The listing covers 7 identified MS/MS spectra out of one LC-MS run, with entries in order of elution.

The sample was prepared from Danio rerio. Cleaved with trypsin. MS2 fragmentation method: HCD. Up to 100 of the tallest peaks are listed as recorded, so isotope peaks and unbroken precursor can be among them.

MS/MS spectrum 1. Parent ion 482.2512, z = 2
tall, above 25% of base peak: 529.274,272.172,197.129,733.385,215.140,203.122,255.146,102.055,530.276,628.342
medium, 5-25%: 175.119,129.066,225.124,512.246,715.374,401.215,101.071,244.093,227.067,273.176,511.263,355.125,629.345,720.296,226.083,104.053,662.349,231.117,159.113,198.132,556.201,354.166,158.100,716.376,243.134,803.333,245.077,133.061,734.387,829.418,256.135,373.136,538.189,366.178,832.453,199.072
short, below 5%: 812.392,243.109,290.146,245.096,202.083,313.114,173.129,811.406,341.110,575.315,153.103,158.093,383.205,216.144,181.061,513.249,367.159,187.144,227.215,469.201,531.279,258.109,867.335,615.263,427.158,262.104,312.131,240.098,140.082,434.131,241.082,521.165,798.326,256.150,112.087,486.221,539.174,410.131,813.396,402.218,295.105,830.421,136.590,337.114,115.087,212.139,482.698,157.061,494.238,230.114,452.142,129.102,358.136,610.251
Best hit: MVASGLTER
Assignment confidence: 90%
Alternative assignments: none
Precursor mass error: +2.4 ppm
Matched intensity: 18%
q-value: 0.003
Fragment matches:
- E immonium, 102.055
- M immonium, 104.053
- R-NH3 immonium, 112.087
- y1-NH3, 158.093
- y1, 175.119
- a2, 203.122
- b2, 231.117
- y5, 575.315
- y6, 662.349
- y7-H2O, 715.374
- y7-H2O iso1, 716.376
- y7, 733.385
- y7 iso1, 734.387
- y8, 832.453
Probable second peptide in the scan: EIEDQNSVQEPR (3+, m/z 481.90): b2 243.134, y2 272.172, y3 401.215, y4 529.274, b5 615.263, y5 628.342, y7 829.418

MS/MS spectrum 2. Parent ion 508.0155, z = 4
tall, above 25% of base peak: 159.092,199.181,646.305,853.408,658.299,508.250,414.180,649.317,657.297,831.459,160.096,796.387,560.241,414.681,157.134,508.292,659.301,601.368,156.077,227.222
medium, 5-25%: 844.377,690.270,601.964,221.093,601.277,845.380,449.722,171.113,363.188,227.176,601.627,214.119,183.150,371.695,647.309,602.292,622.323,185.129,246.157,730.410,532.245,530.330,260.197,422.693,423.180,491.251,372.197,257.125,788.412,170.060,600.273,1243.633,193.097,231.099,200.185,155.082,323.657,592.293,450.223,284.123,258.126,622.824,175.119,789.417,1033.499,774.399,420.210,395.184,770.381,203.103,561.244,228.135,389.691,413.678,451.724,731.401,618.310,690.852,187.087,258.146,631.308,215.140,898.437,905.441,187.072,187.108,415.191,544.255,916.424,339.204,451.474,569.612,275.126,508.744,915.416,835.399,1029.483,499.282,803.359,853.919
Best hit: ILPGMHHPIQMKPADSEK
Assignment confidence: 99%
Alternative assignments: none
Precursor mass error: +2.2 ppm
Matched intensity: 30%
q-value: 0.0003
Fragment matches:
- a2, 199.181
- a2 iso1, 200.185
- b2, 227.176
- y4-NH3^2+, 231.099
- y2-H2O, 258.146
- y5^2+, 275.126
- internal-PAD, 284.123
- y6^2+, 323.657
- internal-PIQ, 339.204
- y3, 363.188
- internal-PGMH, 423.180
- y16^4+, 451.474
- y16^4+ iso1, 451.724
- internal-PGMHH, 560.241
- internal-PGMHH iso1, 561.244
- y16^3+, 601.627
- y16^3+ iso1, 601.964
- y11^2+, 622.323
- y11^2+ iso1, 622.824
- y6, 646.305
- y6 iso1, 647.309
- internal-PGMHHP, 657.297
- y12^2+, 690.852
- y7, 774.399
- y15^2+, 853.408
- y8, 905.441
- y9, 1033.499
- y11, 1243.633
Probable second peptide in the scan: YGFGTAGSEK (2+, m/z 508.74): b2 221.093, y4 420.210, y5 491.251, y6 592.293, y7 649.317, y8 796.387

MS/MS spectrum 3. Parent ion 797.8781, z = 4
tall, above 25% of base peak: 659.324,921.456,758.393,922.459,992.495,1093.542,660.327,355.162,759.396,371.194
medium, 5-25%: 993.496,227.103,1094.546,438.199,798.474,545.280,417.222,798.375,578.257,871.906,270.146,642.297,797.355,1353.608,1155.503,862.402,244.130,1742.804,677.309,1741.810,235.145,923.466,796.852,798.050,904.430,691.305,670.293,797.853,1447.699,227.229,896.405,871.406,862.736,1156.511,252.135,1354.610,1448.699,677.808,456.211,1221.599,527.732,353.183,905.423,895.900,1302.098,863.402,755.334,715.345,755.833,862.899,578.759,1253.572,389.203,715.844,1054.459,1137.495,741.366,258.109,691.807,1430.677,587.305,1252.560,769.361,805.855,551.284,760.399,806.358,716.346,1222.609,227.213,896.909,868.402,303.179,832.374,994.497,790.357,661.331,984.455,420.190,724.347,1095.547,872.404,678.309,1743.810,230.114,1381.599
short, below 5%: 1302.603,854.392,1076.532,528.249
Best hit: LSSTPTPPQRPSNC[+45.9877]QTPEQTAYVNQNQR
Assignment confidence: 90%
Alternative assignments: none
Fragment matches:
- internal-PE, 227.103
- internal-QT, 230.114
- internal-EQ, 258.109
- b3-H2O, 270.146
- y2, 303.179
- internal-PEQ, 355.162
- b4-H2O, 371.194
- b4, 389.203
- y3, 417.222
- internal-QTPE, 456.211
- y4-NH3, 528.249
- y4, 545.280
- b6, 587.305
- y5-NH3, 642.297
- y5, 659.324
- y5 iso1, 660.327
- y5 iso2, 661.331
- y12-H2O^2+, 715.345
- y12-H2O^2+ iso1, 715.844
- y12-H2O^2+ iso2, 716.346
- y12^2+, 724.347
- y6-NH3, 741.366
- y6, 758.393
- y6 iso1, 759.396
- y6 iso2, 760.399
- b16-H2O^2+, 862.402
- b16-H2O^2+ iso1, 862.899
- b16-H2O^2+ iso2, 863.402
- b16^2+, 871.406
- b16^2+ iso1, 871.906
- b16^2+ iso2, 872.404
- y7-NH3, 904.430
- y7, 921.456
- y7 iso1, 922.459
- y7 iso2, 923.466
- b18^2+, 984.455
- y8, 992.495
- y8 iso1, 993.496
- y8 iso2, 994.497
- y9, 1093.542
- y9 iso1, 1094.546
- y9 iso2, 1095.547
- y10, 1221.599
- y10 iso1, 1222.609
- y12-NH3, 1430.677
- y12, 1447.699
- y12 iso1, 1448.699
- b16, 1741.810
- b16 iso1, 1742.804
- b16 iso2, 1743.810

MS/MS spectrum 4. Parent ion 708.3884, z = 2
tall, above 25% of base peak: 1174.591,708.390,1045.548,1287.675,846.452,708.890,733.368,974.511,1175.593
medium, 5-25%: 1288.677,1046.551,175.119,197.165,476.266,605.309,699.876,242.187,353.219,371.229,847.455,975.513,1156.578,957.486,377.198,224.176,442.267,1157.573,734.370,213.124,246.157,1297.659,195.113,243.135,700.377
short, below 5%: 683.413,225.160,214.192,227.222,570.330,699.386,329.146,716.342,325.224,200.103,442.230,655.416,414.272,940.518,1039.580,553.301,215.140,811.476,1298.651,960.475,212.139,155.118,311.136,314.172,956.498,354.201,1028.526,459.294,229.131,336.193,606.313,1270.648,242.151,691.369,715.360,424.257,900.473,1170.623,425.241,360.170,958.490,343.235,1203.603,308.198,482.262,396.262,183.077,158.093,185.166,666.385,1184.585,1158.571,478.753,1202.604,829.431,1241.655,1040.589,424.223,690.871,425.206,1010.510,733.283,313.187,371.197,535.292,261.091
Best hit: KLEAQLQEVMAR
Assignment confidence: 99%
Alternative assignments: none
Precursor mass error: +1.4 ppm
Matched intensity: 91%
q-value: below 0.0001
Fragment matches:
- y1-NH3, 158.093
- y1, 175.119
- internal-AQ, 200.103
- a2, 214.192
- internal-LE-CO, 215.140
- b2-H2O, 224.176
- b2-NH3, 225.160
- y2-NH3, 229.131
- internal-QL, 242.151
- b2, 242.187
- internal-LE, 243.135
- y2, 246.157
- internal-EAQ-H2O, 311.136
- internal-AQL, 313.187
- internal-LEA, 314.172
- internal-EAQ, 329.146
- a3, 343.235
- b3-H2O, 353.219
- b3-NH3, 354.201
- y3-NH3, 360.170
- b3, 371.229
- y3, 377.198
- a4, 414.272
- b4-H2O, 424.257
- b4-NH3, 425.241
- internal-LEAQ, 442.230
- b4, 442.267
- y4, 476.266
- y8-H2O^2+, 478.753
- b5-NH3, 553.301
- b5, 570.330
- y5, 605.309
- y5 iso1, 606.313
- a6, 655.416
- b6-NH3, 666.385
- b6, 683.413
- p-H2O^2+, 699.386
- p-NH3^2+, 699.876
- p-NH3^2+ iso1, 700.377
- p^2+, 708.390
- p^2+ iso1, 708.890
- y6-H2O, 715.360
- y6-NH3, 716.342
- y6, 733.368
- y6 iso1, 734.370
- b7, 811.476
- y7-NH3, 829.431
- y7, 846.452
- y7 iso1, 847.455
- b8, 940.518
- y8-H2O, 956.498
- y8-NH3, 957.486
- y8-NH3 iso1, 958.490
- y8, 974.511
- y8 iso1, 975.513
- y9-NH3, 1028.526
- b9, 1039.580
- b9 iso1, 1040.589
- y9, 1045.548
- y9 iso1, 1046.551
- y10-H2O, 1156.578
- y10-H2O iso1, 1157.573
- y10-H2O iso2, 1158.571
- b10, 1170.623
- y10, 1174.591
- y10 iso1, 1175.593
- b11, 1241.655
- y11-NH3, 1270.648
- y11, 1287.675
- y11 iso1, 1288.677

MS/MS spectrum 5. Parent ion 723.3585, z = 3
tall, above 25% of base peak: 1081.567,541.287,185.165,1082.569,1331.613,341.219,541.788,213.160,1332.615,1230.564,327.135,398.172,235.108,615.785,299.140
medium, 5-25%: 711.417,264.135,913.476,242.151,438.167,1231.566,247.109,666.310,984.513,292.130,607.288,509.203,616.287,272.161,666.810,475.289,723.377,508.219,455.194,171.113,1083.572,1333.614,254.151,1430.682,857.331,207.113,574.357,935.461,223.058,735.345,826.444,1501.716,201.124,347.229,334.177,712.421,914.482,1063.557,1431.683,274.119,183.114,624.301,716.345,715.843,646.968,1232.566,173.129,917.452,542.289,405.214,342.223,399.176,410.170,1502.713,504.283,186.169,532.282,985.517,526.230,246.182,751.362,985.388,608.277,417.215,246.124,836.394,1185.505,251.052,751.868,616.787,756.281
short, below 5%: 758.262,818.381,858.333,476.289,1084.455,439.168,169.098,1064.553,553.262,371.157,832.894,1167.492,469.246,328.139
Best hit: VLQYYAVTC[+45.9877]PASDHVQTVK
Assignment confidence: 90%
Alternative assignments: none
Fragment matches:
- internal-PA, 169.098
- internal-AV, 171.113
- internal-VT-CO, 173.129
- internal-VT-H2O, 183.114
- a2, 185.165
- a2 iso1, 186.169
- internal-VT, 201.124
- internal-YA-CO, 207.113
- b2, 213.160
- internal-TC[+45.9877]-CO, 223.058
- internal-YA, 235.108
- internal-LQ, 242.151
- y2, 246.182
- internal-TC[+45.9877], 251.052
- internal-AVT-H2O, 254.151
- internal-QY-CO, 264.135
- internal-AVT, 272.161
- internal-QY, 292.130
- internal-YY-CO, 299.140
- internal-YY, 327.135
- internal-YY iso1, 328.139
- internal-YAV, 334.177
- b3, 341.219
- b3 iso1, 342.223
- y3, 347.229
- internal-PASD, 371.157
- internal-YYA, 398.172
- internal-YYA iso1, 399.176
- y7-NH3^2+, 405.214
- internal-QYY, 455.194
- y4, 475.289
- a4, 476.289
- b4, 504.283
- internal-PASDH, 508.219
- internal-QYYA, 526.230
- y10-H2O^2+, 532.282
- y10^2+, 541.287
- y10^2+ iso1, 541.788
- y10^2+ iso2, 542.289
- y5, 574.357
- internal-PASDHV, 607.288
- y11^2+, 615.785
- y11^2+ iso1, 616.287
- y11^2+ iso2, 616.787
- y12^2+, 666.310
- y12^2+ iso1, 666.810
- y6, 711.417
- y6 iso1, 712.421
- y13^2+, 715.843
- y13^2+ iso1, 716.345
- y14^2+, 751.362
- y14^2+ iso1, 751.868
- y7, 826.444
- y15^2+, 832.894
- y8, 913.476
- y8 iso1, 914.482
- y9, 984.513
- y9 iso1, 985.517
- y10-H2O, 1063.557
- y10-H2O iso1, 1064.553
- y10, 1081.567
- y10 iso1, 1082.569
- y10 iso2, 1083.572
- y11, 1230.564
- y11 iso1, 1231.566
- y11 iso2, 1232.566
- y12, 1331.613
- y12 iso1, 1332.615
- y12 iso2, 1333.614
- y13, 1430.682
- y13 iso1, 1431.683
- y14, 1501.716
- y14 iso1, 1502.713

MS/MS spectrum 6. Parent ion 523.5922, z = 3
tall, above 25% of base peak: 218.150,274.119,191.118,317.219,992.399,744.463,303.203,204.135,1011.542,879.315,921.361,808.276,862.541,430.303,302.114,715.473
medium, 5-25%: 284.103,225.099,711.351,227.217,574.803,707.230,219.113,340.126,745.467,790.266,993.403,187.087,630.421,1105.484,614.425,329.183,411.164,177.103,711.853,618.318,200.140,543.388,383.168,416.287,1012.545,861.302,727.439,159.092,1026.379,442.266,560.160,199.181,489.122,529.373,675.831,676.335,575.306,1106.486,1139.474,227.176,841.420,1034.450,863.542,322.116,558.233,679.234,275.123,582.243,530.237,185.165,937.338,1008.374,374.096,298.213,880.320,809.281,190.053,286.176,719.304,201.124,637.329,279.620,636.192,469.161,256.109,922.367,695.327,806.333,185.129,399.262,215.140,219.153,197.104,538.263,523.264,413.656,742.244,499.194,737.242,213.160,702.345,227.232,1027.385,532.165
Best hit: FADSHC[+45.9877]FTALIVAK
Assignment confidence: 90%
Alternative assignments: none
Fragment matches:
- a2, 191.118
- y2-H2O, 200.140
- y2-NH3, 201.124
- y2, 218.150
- b2, 219.113
- y2 iso1, 219.153
- b5^2+, 279.620
- internal-TAL, 286.176
- internal-ALI, 298.213
- y3, 317.219
- internal-DSH-H2O, 322.116
- internal-DSH, 340.126
- internal-SHC[+45.9877], 374.096
- internal-TALI, 399.262
- internal-ADSH, 411.164
- y4, 430.303
- internal-C[+45.9877]FTA, 469.161
- internal-DSHC[+45.9877], 489.122
- a5, 530.237
- y5, 543.388
- b5, 558.233
- y10^2+, 574.803
- y10^2+ iso1, 575.306
- y6, 614.425
- y11^2+, 618.318
- y12^2+, 675.831
- y12^2+ iso1, 676.335
- a6, 679.234
- y13-H2O^2+, 702.345
- b6, 707.230
- y13^2+, 711.351
- y13^2+ iso1, 711.853
- y7, 715.473
- y8, 862.541
- y8 iso1, 863.542
- b8-H2O, 937.338
- b9-H2O, 1008.374
- y9, 1011.542
- y9 iso1, 1012.545
- b9, 1026.379
- b9 iso1, 1027.385
- b10, 1139.474

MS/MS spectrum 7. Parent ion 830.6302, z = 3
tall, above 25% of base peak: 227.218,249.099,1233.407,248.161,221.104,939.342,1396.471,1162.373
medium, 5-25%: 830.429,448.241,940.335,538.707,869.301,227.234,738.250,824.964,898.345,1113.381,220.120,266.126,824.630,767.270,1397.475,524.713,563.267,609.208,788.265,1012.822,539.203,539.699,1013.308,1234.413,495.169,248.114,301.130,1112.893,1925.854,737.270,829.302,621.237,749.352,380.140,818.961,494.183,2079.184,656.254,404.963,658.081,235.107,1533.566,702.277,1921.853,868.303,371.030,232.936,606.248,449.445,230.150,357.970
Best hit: QHMDNEMAHYAC[+45.9877]DC[+45.9877]WDAETK
Assignment confidence: 90%
Alternative assignments: none
Fragment matches:
- y2-H2O, 230.150
- internal-YA, 235.107
- b2-H2O, 248.114
- y2, 248.161
- b2-NH3, 249.099
- b2, 266.126
- internal-HY, 301.130
- b3-NH3, 380.140
- y4, 448.241
- b4-H2O, 494.183
- b4-NH3, 495.169
- b9-H2O^2+, 538.707
- b9-H2O^2+ iso1, 539.203
- y5, 563.267
- b5-NH3, 609.208
- b11-NH3^2+, 656.254
- b6-H2O, 737.270
- b6-NH3, 738.250
- y6, 749.352
- y12^2+, 767.270
- b13-NH3^2+, 788.265
- p-H2O^3+, 824.630
- p-H2O^3+ iso1, 824.964
- y14^2+, 868.303
- b7-NH3, 869.301
- y7, 898.345
- b8-H2O, 939.342
- b16-H2O^2+, 1012.822
- b16-NH3^2+, 1013.308
- y18^2+, 1112.893
- y9, 1162.373
- y10, 1233.407
- y10 iso1, 1234.413
- y11, 1396.471
- y11 iso1, 1397.475